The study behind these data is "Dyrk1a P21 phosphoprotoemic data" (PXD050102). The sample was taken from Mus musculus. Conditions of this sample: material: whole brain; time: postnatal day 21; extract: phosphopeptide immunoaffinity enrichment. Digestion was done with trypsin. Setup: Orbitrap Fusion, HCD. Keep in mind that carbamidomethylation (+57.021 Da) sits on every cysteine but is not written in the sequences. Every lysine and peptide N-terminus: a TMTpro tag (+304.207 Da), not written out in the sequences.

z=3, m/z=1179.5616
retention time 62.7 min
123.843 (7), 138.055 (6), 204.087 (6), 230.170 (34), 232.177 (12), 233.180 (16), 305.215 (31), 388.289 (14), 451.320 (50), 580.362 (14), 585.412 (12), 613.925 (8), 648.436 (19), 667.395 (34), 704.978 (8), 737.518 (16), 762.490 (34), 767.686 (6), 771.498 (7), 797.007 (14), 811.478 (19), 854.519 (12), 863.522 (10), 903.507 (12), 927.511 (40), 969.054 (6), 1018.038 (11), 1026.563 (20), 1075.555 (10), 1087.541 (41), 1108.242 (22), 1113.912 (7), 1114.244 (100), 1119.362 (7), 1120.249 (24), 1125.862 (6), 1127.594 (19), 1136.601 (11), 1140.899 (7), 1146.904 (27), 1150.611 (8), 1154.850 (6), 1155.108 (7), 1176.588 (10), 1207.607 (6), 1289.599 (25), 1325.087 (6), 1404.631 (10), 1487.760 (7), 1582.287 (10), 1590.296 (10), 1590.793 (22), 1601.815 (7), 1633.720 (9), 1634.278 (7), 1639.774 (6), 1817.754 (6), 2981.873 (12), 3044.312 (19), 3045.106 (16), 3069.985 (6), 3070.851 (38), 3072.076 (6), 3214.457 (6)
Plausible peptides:
1. KKGS[+79.9663]LDS[+79.9663]DNDDSDCPYSEK (99%)
Mass error: +1.6 ppm | Cleavages seen: 11 of 18 | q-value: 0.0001 | Protein: Electrogenic sodium bicarbonate cotransporter 1 (Slc4a4, O88343) | Position in protein: 1023-1041 | Order taken from the database: S4-D6, S7-D10, S12-D13, P15-Y16
Labelled peaks:
cleaved tag: 305.215
y1: 451.320
y2: 580.362
b2^2: 585.412
b3^2: 613.925
b4-98^2: 648.436
y3: 667.395
b5-98^2: 704.978
b1: 737.518
b6-98^2: 762.490
b6^2: 811.478
b8-98^2: 903.507
y5: 927.511
b10-98^2: 1018.038
b11-98^2: 1075.555
y6: 1087.541
prec-98^3: 1146.904
b13-98^2: 1176.588
y8: 1289.599
y9: 1404.631
y13-98: 1817.754